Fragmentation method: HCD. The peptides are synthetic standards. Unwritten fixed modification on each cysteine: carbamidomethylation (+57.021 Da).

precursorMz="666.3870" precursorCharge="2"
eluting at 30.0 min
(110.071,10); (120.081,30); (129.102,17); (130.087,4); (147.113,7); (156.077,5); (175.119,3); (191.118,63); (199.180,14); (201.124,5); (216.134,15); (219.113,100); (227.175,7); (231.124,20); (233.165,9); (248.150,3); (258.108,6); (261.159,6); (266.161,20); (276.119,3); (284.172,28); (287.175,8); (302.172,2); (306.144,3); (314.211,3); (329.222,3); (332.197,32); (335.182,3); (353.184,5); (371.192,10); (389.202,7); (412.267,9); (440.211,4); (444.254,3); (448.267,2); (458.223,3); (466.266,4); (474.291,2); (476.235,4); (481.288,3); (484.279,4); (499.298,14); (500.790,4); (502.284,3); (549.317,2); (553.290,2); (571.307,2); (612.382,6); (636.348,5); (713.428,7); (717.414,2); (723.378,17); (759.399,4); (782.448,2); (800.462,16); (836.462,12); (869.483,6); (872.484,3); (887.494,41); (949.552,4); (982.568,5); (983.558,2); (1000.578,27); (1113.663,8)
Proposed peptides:
1) AFILSSTLSKHK | 99%
Mass error: -1.1 ppm
Intensity explained: 79%
Bonds covered: 10 of 11
Neutral mass: 1330.759 Da
Order not fixed by the main ion series: A1-F2
Peak annotations: 219.113 is b2 | 191.118 is a2 | 887.494 is y8 | 332.197 is b3 | 120.081 is immonium F | 284.172 is y2 | 1000.578 is y9 | 266.161 is y2-18 | 129.102 is y1-18 | 800.462 is y7 | 216.134 is internal SK | 199.180 is internal IL-28 | 499.298 is y4 | 110.071 is immonium H | 233.165 is internal FI-28 | 412.267 is y3 | 1113.663 is y10 | 713.428 is y6 | 147.113 is y1 | 227.175 is internal IL | 389.202 is internal LSST | 612.382 is y5 | 869.483 is y8-18 | 258.108 is internal SST-18 | 261.159 is internal FI | 201.124 is internal LS | 982.568 is y9-18 | 130.087 is y1-17 | 500.790 is y9^2+ | 276.119 is internal SST | 444.254 is y8^2+ | 481.288 is y4-18 | 302.172 is internal STL | 782.448 is y7-18 | 983.558 is y9-17